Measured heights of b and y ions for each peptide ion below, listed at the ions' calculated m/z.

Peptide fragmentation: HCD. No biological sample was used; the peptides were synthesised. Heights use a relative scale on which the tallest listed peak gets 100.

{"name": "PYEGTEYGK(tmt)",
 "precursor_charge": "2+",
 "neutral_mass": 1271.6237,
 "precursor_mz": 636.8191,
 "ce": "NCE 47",
 "ions": [[261.123, 54, "b2"], [376.276, 58, "y1"], [390.166, 12, "b3"], [433.297, 100, "y2"], [596.361, 68, "y3"], [725.403, 19, "y4"], [826.451, 9, "y5"], [883.472, 8, "y6"], [1012.515, 6, "y7"]]}

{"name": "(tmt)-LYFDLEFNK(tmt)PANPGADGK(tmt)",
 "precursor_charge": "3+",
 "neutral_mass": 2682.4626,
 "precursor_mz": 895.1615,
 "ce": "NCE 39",
 "ions": [[343.254, 53, "b1"], [376.276, 17, "y1"], [433.297, 100, "y2"], [506.318, 29, "b2"], [548.324, 12, "y3"], [619.361, 14, "y4"], [653.386, 11, "b3"], [676.383, 13, "y5"], [706.917, 8, "y10^2"], [768.413, 61, "b4"], [773.435, 98, "y6"], [814.958, 35, "b9^2"], [837.472, 7, "y12^2"], [881.497, 14, "b5"], [887.478, 16, "y7"], [899.003, 8, "b11^2"], [956.024, 24, "b12^2"], [958.536, 14, "y14^2"], [1010.540, 25, "b6"], [1016.049, 6, "y15^2"], [1055.568, 42, "y9"], [1126.094, 7, "b16^2"], [1157.608, 9, "b7"], [1271.651, 15, "b8"]]}

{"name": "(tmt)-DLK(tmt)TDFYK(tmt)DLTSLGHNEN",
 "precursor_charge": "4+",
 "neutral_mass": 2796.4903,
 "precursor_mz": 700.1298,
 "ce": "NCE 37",
 "ions": [[133.061, 3, "y1"], [345.197, 5, "b1"], [376.146, 4, "y3"], [408.273, 3, "b3^2"], [513.205, 5, "y4"], [516.310, 38, "b5^2"], [567.006, 4, "b8^3"], [570.227, 4, "y5"], [589.845, 5, "b6^2"], [605.348, 37, "b9^3"], [643.043, 7, "b10^3"], [671.376, 2, "b7^2"], [676.726, 17, "b11^3"], [705.736, 33, "b12^3"], [743.431, 22, "b13^3"], [762.438, 100, "b14^3"], [808.124, 7, "b15^3"], [907.519, 3, "b9^2"], [1143.153, 7, "b14^2"]]}

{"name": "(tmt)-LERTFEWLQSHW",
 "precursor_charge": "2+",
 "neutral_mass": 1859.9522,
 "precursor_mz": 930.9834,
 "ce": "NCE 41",
 "ions": [[205.097, 10, "y1"], [342.156, 100, "y2"], [343.254, 34, "b1"], [429.188, 24, "y3"], [472.297, 31, "b2"], [503.282, 76, "b6^2"], [557.247, 4, "y4"], [596.322, 49, "b7^2"], [628.398, 16, "b3"], [652.864, 34, "b8^2"], [670.331, 5, "y5"], [716.893, 32, "b9^2"], [729.446, 4, "b4"], [760.409, 4, "b10^2"], [876.514, 5, "b5"], [1005.557, 50, "b6"], [1191.636, 18, "b7"], [1304.720, 10, "b8"], [1432.779, 8, "b9"], [1519.811, 4, "b10"]]}

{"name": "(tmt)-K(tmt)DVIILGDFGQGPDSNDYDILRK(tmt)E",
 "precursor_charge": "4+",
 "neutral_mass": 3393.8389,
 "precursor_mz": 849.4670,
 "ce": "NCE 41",
 "ions": [[294.218, 4, "b1^2"], [351.731, 100, "b2^2"], [401.265, 57, "b3^2"], [444.297, 32, "y5^2"], [457.807, 70, "b4^2"], [505.318, 7, "y2"], [514.349, 50, "b5^2"], [570.891, 11, "b6^2"], [583.343, 23, "y7^2"], [587.428, 3, "b1"], [599.402, 4, "b7^2"], [640.856, 3, "y8^2"], [656.916, 29, "b8^2"], [661.419, 4, "y3"], [697.878, 3, "y9^2"], [702.455, 16, "b2"], [730.450, 5, "b9^2"], [741.393, 22, "y10^2"], [798.907, 4, "y11^2"], [801.523, 16, "b3"], [847.433, 9, "y12^2"], [875.944, 12, "y13^2"], [887.588, 14, "y5"], [914.608, 16, "b4"], [968.484, 7, "y15^2"], [1027.692, 9, "b5"], [1042.018, 5, "y16^2"], [1140.776, 3, "b6"], [1165.678, 7, "y7"], [1312.824, 5, "b8"]]}

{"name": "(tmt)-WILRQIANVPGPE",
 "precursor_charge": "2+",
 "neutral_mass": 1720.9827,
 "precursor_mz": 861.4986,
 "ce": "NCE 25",
 "ions": [[245.113, 15, "y2"], [302.135, 4, "y3"], [399.187, 100, "y4"], [416.250, 4, "b1"], [498.256, 6, "y5"], [529.334, 3, "b2"], [612.874, 7, "b8^2"], [642.418, 2, "b3"], [662.409, 34, "b9^2"], [683.336, 2, "y7"], [710.935, 9, "b10^2"], [739.446, 13, "b11^2"], [787.972, 2, "b12^2"], [798.519, 1, "b4"], [1039.661, 4, "b6"], [1110.698, 2, "b7"], [1193.664, 1, "y11"], [1224.741, 3, "b8"], [1306.748, 2, "y12"], [1323.810, 34, "b9"], [1477.884, 1, "b11"]]}

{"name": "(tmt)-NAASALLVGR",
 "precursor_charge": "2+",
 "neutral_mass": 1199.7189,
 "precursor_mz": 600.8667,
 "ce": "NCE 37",
 "ions": [[175.119, 43, "y1"], [232.140, 14, "y2"], [331.209, 10, "y3"], [344.213, 36, "b1"], [415.250, 22, "b2"], [444.293, 8, "y4"], [486.287, 17, "b3"], [557.377, 5, "y5"], [573.319, 20, "b4"], [628.414, 8, "y6"], [644.357, 79, "b5"], [715.446, 19, "y7"], [757.441, 100, "b6"], [786.483, 25, "y8"], [857.520, 35, "y9"], [870.525, 51, "b7"], [969.593, 11, "b8"]]}

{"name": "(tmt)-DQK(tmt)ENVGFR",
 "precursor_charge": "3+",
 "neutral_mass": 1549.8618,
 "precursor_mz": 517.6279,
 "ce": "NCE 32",
 "ions": [[175.119, 62, "y1"], [345.197, 44, "b1"], [379.209, 6, "y3"], [415.760, 12, "b3^2"], [480.282, 31, "b4^2"], [537.303, 62, "b5^2"], [539.814, 12, "y7^2"], [586.837, 38, "b6^2"], [592.320, 19, "y5"], [603.843, 69, "y8^2"], [615.348, 100, "b7^2"], [688.882, 75, "b8^2"]]}

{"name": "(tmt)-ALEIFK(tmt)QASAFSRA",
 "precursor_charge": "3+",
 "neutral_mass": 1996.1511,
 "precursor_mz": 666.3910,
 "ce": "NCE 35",
 "ions": [[301.207, 75, "b1"], [543.334, 100, "b3"], [580.876, 75, "b6^2"], [638.326, 25, "y6"], [644.905, 75, "b7^2"], [656.418, 50, "b4"], [671.377, 25, "y10^2"], [680.424, 50, "b8^2"], [709.363, 25, "y7"], [723.940, 50, "b9^2"], [727.919, 50, "y11^2"], [759.458, 75, "b10^2"], [792.441, 25, "y12^2"], [837.421, 25, "y8"], [848.983, 50, "y13^2"]]}

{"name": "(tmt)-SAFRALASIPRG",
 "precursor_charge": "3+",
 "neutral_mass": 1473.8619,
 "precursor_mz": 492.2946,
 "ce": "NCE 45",
 "ions": [[232.140, 4, "y2"], [317.202, 35, "b1"], [329.193, 59, "y3"], [346.208, 47, "b4^2"], [381.727, 4, "b5^2"], [388.239, 100, "b2"], [438.269, 15, "b6^2"], [442.277, 16, "y4"], [473.787, 26, "b7^2"], [517.303, 72, "b8^2"], [529.309, 57, "y5"], [535.308, 47, "b3"], [573.845, 13, "b9^2"], [579.841, 7, "y11^2"], [600.346, 91, "y6"], [622.372, 4, "b10^2"], [713.430, 40, "y7"], [784.468, 51, "y8"], [946.567, 9, "b7"], [1033.599, 7, "b8"]]}

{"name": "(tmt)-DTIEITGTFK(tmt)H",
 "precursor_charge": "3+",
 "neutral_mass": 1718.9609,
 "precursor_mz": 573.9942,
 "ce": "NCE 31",
 "ions": [[156.077, 35, "y1"], [257.171, 6, "y2^2"], [330.705, 8, "y3^2"], [345.197, 3, "b1"], [381.229, 8, "y4^2"], [409.740, 9, "y5^2"], [446.245, 10, "b2"], [460.264, 14, "y6^2"], [513.335, 24, "y2"], [516.806, 7, "y7^2"], [559.329, 35, "b3"], [660.403, 24, "y3"], [688.371, 100, "b4"], [761.451, 9, "y4"], [782.953, 63, "b10^2"], [801.456, 44, "b5"], [818.472, 32, "y5"], [902.503, 16, "b6"], [919.520, 28, "y6"], [959.525, 8, "b7"], [1032.604, 6, "y7"], [1060.572, 7, "b8"]]}

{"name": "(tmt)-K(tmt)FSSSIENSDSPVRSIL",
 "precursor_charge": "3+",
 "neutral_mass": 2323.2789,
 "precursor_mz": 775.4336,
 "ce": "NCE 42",
 "ions": [[132.102, 5, "y1"], [245.186, 3, "y2"], [294.218, 26, "b1^2"], [342.724, 3, "y6^2"], [367.752, 12, "b2^2"], [411.268, 35, "b3^2"], [454.784, 54, "b4^2"], [488.319, 10, "y4"], [498.300, 97, "b5^2"], [554.842, 32, "b6^2"], [587.428, 24, "b1"], [619.363, 42, "b7^2"], [676.385, 19, "b8^2"], [684.440, 24, "y6"], [719.901, 5, "b9^2"], [734.497, 5, "b2"], [771.472, 100, "y7"], [777.414, 29, "b10^2"], [820.930, 7, "b11^2"], [821.529, 5, "b3"], [869.457, 3, "b12^2"], [886.499, 9, "y8"], [908.561, 6, "b4"], [973.531, 10, "y9"], [995.593, 11, "b5"], [1087.574, 15, "y10"], [1108.677, 3, "b6"], [1216.617, 11, "y11"], [1237.719, 4, "b7"], [1329.701, 2, "y12"], [1416.733, 3, "y13"]]}